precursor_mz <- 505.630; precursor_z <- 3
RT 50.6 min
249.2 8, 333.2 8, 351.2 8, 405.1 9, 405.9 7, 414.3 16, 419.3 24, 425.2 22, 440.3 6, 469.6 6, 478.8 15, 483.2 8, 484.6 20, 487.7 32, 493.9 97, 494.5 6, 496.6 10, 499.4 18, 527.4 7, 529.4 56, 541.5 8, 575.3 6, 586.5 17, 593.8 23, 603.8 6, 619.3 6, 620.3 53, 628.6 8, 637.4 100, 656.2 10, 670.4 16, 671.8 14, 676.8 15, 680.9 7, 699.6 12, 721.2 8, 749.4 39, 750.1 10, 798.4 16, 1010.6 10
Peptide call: QLSETEQLVK[+8.0142]PVK[+8.0142] - 0.99
Chemical formula: C54[13C]12H115N13[15N]4O22
Matched intensity: 46%
Cleavages seen: 10 of 12
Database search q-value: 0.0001
Protein: Phosphoribosylaminoimidazole-succinocarboxamide synthase (purC, A6QFS5)
Organism: Staphylococcus aureus
Neutral mass: 1513.868 Da
Order taken from the database: Q1-L2, P11-V12
Assignments:
- 351.2: y3
- 487.7: y4
- 586.5: y5
- 699.6: y6
- 414.3: y7²⁺
- 478.8: y8²⁺
- 529.4: y9²⁺
- 593.8: y10²⁺
- 637.4: y11²⁺
- 680.9: b12²⁺
- 333.2: y3-H2O
- 628.6: y11-H2O²⁺
- 440.3: b4-H2O
- 670.4: b6-H2O
- 798.4: b7-H2O
- 1010.6: b9-H2O

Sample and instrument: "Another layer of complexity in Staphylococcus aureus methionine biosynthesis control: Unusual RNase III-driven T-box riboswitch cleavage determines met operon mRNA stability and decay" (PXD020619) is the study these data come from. The specimen is from Staphylococcus aureus subsp. aureus str. Newman. Digestion of the proteins employed trypsin. Peptides were fragmented with CID. The fragment scans are low resolution (about ±0.5 m/z).